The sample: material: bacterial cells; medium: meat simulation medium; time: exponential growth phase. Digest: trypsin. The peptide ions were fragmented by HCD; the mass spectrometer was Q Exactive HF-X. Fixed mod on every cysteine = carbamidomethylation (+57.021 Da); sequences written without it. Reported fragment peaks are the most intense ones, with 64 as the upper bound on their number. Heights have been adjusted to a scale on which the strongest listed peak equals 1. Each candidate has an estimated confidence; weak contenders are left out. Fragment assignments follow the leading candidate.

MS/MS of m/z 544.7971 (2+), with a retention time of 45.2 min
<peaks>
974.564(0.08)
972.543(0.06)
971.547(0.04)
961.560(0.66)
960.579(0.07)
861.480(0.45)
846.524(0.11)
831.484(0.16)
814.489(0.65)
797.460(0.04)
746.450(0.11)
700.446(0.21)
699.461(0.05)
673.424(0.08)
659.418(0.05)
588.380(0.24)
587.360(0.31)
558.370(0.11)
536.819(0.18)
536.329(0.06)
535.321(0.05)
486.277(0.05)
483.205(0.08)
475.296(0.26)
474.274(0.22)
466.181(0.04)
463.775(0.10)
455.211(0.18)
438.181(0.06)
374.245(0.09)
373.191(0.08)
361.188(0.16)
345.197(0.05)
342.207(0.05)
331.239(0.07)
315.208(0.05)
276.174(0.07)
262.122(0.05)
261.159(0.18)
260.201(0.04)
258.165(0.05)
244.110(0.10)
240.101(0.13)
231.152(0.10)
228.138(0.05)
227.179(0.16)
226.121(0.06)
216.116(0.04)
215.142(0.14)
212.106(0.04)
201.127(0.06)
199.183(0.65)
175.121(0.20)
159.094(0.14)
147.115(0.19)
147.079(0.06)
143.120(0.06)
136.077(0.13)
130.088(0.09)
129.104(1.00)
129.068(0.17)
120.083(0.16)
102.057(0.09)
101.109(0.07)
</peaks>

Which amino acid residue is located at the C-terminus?
Lysine, written K.

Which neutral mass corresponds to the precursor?
1087.580 Da, where the mass equals 2 times (m/z − 1.00728).

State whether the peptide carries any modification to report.
No.

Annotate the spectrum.
- y1 +K, 147.12
- y2 +N, 261.16
- y3 +L, 374.25
- y4 +T, 475.30
- y5 +I, 588.38
- y7 +GW, 831.48
- y1-H2O, 129.10
- y1-NH3, 130.09
- b2-H2O, 240.10
- b4-H2O, 483.21
- a1, 102.06
- K immonium, 101.11
- W immonium, 159.09

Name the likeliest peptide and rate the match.
EQGWITLNK
Certainty: near certain, 99%
Runners-up: n/a
Likely co-fragmented peptide: IIDSTGGLALK, charge 2, m/z 544.33; its peaks: b2 227.18, y2 260.20, y3 331.24, b3 342.21, y6 558.37, y7 659.42, y8 746.45, y9 861.48, y10 974.56